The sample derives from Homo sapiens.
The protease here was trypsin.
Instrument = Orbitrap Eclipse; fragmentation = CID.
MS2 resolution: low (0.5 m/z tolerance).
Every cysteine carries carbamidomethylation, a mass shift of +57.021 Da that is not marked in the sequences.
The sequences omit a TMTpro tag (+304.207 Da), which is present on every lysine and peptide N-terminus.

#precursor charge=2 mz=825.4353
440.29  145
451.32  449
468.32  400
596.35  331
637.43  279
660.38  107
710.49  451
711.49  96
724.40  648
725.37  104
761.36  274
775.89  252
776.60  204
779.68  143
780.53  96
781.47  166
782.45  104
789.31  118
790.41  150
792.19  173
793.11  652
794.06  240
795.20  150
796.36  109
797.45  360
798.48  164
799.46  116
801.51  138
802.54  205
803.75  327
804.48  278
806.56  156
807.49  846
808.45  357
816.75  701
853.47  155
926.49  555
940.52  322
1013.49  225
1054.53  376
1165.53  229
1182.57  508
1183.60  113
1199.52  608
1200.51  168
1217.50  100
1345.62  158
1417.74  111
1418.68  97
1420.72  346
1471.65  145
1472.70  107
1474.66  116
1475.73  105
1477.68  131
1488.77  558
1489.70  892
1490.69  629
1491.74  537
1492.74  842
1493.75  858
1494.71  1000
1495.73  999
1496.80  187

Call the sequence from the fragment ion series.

A neutral mass of 1648.856 Da follows from the precursor at m/z 825.4353 with charge 2+.

The y ladder begins at 19.018 (water plus a proton) and is read from the C-terminus:
y1 451.32: +432.30 = K(+304.21)
y(n) 637.43: +186.11 = perhaps W, or A + D, or E + G, or S + V (order unknown)
y(n) 724.40: +86.97 = S
y(n) 853.47: +129.07 = E
y(n) 940.52: +87.05 = S
y(n) 1054.53: +114.01 = N
y(n) 1182.57: +128.04 = Q
Subtract the last y ion from the whole peptide (MH+): 467.29 = Y with the terminal +304.21

From the N-terminus, the b series, with one proton (1.007) as its origin:
b1 468.32: +467.31 = Y with the terminal +304.21
b2 596.35: +128.03 = Q
b3 710.49: +114.14 = N
b4 797.45: +86.96 = S
b5 926.49: +129.04 = E
b6 1013.49: +87.00 = S
b(n) 1199.52: +186.03 = perhaps W, or A + D, or E + G, or S + V (order unknown)
MH+ - H2O - last b ion: 432.33 = K(+304.21)

Partial sequence: YQNSES(186.03 Da)K.

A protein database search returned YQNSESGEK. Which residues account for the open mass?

186.03 = GE (calculated 186.064)
Calculated mass 1648.855 Da; observed 1648.856 Da.

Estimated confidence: firm
Ions assigned:
* 816.75 = precursor-H2O++
* 724.40 = y4
* 1199.52 = b8
* 926.49 = b5
* 1182.57 = y8
* 710.49 = b3
* 451.32 = y1
* 468.32 = b1
* 1054.53 = y7
* 797.45 = b4
* 596.35 = b2
* 940.52 = y6
* 637.43 = y3
* 1013.49 = b6
* 1200.51 = b8 isotope
* 798.48 = b4 isotope
* 853.47 = y5
* 440.29 = a1
* 1183.60 = y8 isotope
* 725.37 = y4 isotope
* 711.49 = b3 isotope